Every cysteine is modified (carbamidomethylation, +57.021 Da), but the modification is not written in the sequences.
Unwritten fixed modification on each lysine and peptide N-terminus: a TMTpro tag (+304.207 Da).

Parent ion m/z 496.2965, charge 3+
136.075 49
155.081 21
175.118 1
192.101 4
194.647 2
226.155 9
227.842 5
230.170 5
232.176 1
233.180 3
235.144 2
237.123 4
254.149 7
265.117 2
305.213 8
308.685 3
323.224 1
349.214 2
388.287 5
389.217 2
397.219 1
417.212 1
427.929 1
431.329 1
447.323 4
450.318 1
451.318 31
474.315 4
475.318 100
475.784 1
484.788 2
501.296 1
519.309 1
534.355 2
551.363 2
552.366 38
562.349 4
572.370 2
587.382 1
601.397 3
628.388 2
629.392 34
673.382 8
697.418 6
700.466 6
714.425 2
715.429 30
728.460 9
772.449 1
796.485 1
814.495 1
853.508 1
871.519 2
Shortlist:
- DVPGVYTK (confidence 0.99)
Mods: only the fixed ones; Formula: C56[13C]14H113N11[15N]4O19; Calculated mass: 1485.8688 Da; Intensity explained: 50%; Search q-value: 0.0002; Organism: Homo sapiens; Observed mass: 1485.868 Da; Order not shown by the fragments: D1-V2
Explained peaks: immonium Y = 136.075 | int. PG = 155.081 | int. YT-CO = 237.123 | int. VPG = 254.149 | int. YT = 265.117 | intact tag = 305.213 | y3-H2O++ = 349.214 | int. PGVY = 417.212 | y1+ = 451.318 | y6-H2O++ = 475.784 | y6++ = 484.788 | b2-H2O+ = 501.296 | b2+ = 519.309 | y2-H2O+ = 534.355 | y2+ = 552.366 | b4+ = 673.382 | y3-H2O+ = 697.418 | y3+ = 715.429 | b5+ = 772.449 | y4-H2O+ = 796.485 | y4+ = 814.495 | y5-H2O+ = 853.508 | y5+ = 871.519

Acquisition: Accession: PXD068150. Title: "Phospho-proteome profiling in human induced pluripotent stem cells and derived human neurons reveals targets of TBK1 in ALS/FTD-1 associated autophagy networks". The biological material was derived from Homo sapiens. The sample: method: TMTpro 18-plex, Orbitrap HCD MS2. Proteins were subjected to digestion with trypsin. The spectra were recorded with HCD fragmentation.